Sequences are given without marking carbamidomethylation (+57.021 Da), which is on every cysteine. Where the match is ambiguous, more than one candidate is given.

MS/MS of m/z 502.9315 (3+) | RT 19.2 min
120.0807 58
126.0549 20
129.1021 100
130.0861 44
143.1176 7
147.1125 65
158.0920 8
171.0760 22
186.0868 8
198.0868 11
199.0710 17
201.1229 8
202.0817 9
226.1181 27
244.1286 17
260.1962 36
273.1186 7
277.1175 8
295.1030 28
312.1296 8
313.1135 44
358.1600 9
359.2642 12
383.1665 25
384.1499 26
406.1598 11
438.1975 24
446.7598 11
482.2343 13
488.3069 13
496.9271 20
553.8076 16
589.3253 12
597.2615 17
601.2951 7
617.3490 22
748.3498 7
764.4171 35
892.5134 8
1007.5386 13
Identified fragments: immonium F = 120.0807 | y1-H2O = 129.1021 | y1-NH3 = 130.0861 | y1 = 147.1125 | int NA-CO = 158.0920 | int NA = 186.0868 | b2-H2O = 198.0868 | b2-NH3 = 199.0710 | int SN = 202.0817 | int DK = 244.1286 | y2 = 260.1962 | int SNA = 273.1186 | int FE = 277.1175 | b3-H2O = 312.1296 | b3-NH3 = 313.1135 | int EEV = 358.1600 | y3 = 359.2642 | b4-H2O = 383.1665 | b4-NH3 = 384.1499 | int FEE = 406.1598 | y7^2 = 446.7598 | b5-H2O = 482.2343 | y4 = 488.3069 | p-H2O^3 = 496.9271 | y9^2 = 553.8076 | y10^2 = 589.3253 | b6-H2O = 597.2615 | y5 = 617.3490 | y6 = 764.4171 | y7 = 892.5134 | y8 = 1007.5386
Interpretation: QSNAVDKFEEVLK, probability 99%
Mods: none | Chemical formula: C66H107N17O23 | Precursor mass error: +0.1 ppm | Taxon: Acetivibrio thermocellus | Measured neutral mass: 1505.773 Da | Residues the ladder does not order: Q1-N3

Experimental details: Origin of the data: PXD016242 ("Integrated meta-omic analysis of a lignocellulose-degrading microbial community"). The sample: organism: SEM1b microbial consortium (Ruminiclostridium thermocellum, Coprothermobacter proteolyticus, Methanothermobacter thermautotrophicus and others); material: cells from culture; medium: spruce cellulose medium; time: 18 h. Enzymatic digestion was performed using trypsin. Acquisition: HCD on Q Exactive.